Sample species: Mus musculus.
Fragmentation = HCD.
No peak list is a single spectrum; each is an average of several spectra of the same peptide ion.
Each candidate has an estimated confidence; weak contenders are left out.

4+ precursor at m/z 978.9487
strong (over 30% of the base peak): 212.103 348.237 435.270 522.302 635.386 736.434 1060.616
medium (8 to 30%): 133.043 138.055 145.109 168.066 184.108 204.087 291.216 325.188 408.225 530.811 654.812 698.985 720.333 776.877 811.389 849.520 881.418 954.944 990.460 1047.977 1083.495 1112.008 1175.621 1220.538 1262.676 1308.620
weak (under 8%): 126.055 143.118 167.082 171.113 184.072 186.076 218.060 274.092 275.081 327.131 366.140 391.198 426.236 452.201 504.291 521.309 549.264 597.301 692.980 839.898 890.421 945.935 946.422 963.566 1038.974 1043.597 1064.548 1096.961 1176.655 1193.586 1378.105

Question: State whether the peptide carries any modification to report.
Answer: Yes, list an iTRAQ 4-plex tag on the N-terminus, an iTRAQ 4-plex tag on K6, phosphorylation on S12, carbamidomethylation on C20 and an iTRAQ 4-plex tag on K33.

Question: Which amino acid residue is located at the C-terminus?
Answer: K = lysine.

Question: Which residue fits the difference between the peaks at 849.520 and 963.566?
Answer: Observed 114.046, residue mass 114.043, matched to asparagine (N).

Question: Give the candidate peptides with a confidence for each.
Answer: (itraq4)-STSENK(itraq4)EEDMLS(ph)GTEADAGC(cam)GLSDPNLTLSSGK(itraq4)
Confidence in the match: probable

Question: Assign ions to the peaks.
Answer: 133.043 (imm. C(cam)); 143.118 (int GL-CO); 145.109 (cleaved tag); 171.113 (int GL); 184.108 (int PN-CO); 212.103 (int PN); 218.060 (int GC(cam)); 275.081 (int GC(cam)G); 291.216 (y1+); 325.188 (int PNL); 327.131 (int DPN); 348.237 (y2+); 426.236 (int PNLT); 435.270 (y3+); 504.291 (y4-H2O+); 522.302 (y4+); 530.811 (y9++); 549.264 (b4+); 597.301 (b8++); 635.386 (y5+); 654.812 (b9++); 720.333 (b10++); 736.434 (y6+); 776.877 (b11++); 811.389 (b12-H3PO4++); 839.898 (b13-H3PO4++); 849.520 (y7+); 890.421 (b14-H3PO4++); 954.944 (b15-H3PO4++); 963.566 (y8+); 990.460 (b16-H3PO4++); 1043.597 (y9-NH3+); 1047.977 (b17-H3PO4++); 1060.616 (y9+); 1064.548 (b7+); 1083.495 (b18-H3PO4++); 1096.961 (b17++); 1112.008 (b19-H3PO4++); 1193.586 (b8+); 1220.538 (b21-H3PO4++); 1262.676 (y11+); 1308.620 (b9+); 1378.105 (b24-H3PO4++)

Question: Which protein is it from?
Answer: Leucine-rich repeat-containing protein 47 (Lrrc47, Q505F5), residues 508 to 540.

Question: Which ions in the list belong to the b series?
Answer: b4, b7, b8, b9, b10, b11 and b17.

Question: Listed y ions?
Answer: y1, y2, y3, y4, y5, y6, y7, y8, y9 and y11.

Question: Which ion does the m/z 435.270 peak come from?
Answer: m/z 435.270 is labelled y3+, which refers to the last 3 residues (SGK), charge 1+.